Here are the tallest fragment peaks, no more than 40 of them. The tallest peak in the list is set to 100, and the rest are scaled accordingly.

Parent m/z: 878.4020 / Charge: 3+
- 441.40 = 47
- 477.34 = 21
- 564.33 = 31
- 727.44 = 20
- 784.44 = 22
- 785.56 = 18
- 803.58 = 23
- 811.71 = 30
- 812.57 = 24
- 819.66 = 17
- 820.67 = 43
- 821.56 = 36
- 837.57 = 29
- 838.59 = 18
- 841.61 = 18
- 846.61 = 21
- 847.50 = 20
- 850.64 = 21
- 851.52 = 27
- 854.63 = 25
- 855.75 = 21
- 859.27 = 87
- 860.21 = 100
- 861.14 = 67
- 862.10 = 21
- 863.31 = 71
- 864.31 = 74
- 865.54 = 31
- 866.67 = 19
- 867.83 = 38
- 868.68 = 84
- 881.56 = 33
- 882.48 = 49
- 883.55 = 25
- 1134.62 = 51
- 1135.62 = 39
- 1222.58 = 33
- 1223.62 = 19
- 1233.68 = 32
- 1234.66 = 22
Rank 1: MKDQLSNSQTFMGGNIPGYSSTNR
How sure: 90%
Modifications: none
Precursor mass error: -6.4 ppm
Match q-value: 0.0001
Neutral mass: 2632.184 Da
Residues the ladder does not order: M1-M12, G13-N15, S21-R24
What each peak is:
- 441.40 = 47 (y8^2+)
- 477.34 = 21 (y4)
- 564.33 = 31 (y5)
- 727.44 = 20 (y6)
- 784.44 = 22 (y7)
- 785.56 = 18 (?)
- 803.58 = 23 (?)
- 811.71 = 30 (?)
- 812.57 = 24 (?)
- 819.66 = 17 (?)
- 820.67 = 43 (b15^2+)
- 821.56 = 36 (?)
- 837.57 = 29 (?)
- 838.59 = 18 (?)
- 841.61 = 18 (?)
- 846.61 = 21 (?)
- 847.50 = 20 (?)
- 850.64 = 21 (?)
- 851.52 = 27 (?)
- 854.63 = 25 (?)
- 855.75 = 21 (?)
- 859.27 = 87 (?)
- 860.21 = 100 (?)
- 861.14 = 67 (?)
- 862.10 = 21 (?)
- 863.31 = 71 (?)
- 864.31 = 74 (?)
- 865.54 = 31 (?)
- 866.67 = 19 (?)
- 867.83 = 38 (?)
- 868.68 = 84 (?)
- 881.56 = 33 (y8)
- 882.48 = 49 (?)
- 883.55 = 25 (?)
- 1134.62 = 51 (?)
- 1135.62 = 39 (?)
- 1222.58 = 33 (y12)
- 1223.62 = 19 (y12 M+1)
- 1233.68 = 32 (?)
- 1234.66 = 22 (?)

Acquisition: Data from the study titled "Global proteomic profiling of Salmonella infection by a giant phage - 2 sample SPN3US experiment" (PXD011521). The protease here was trypsin. The instrument used was LTQ Orbitrap Velos. Low-resolution MS/MS; allow 0.5 m/z on fragment masses.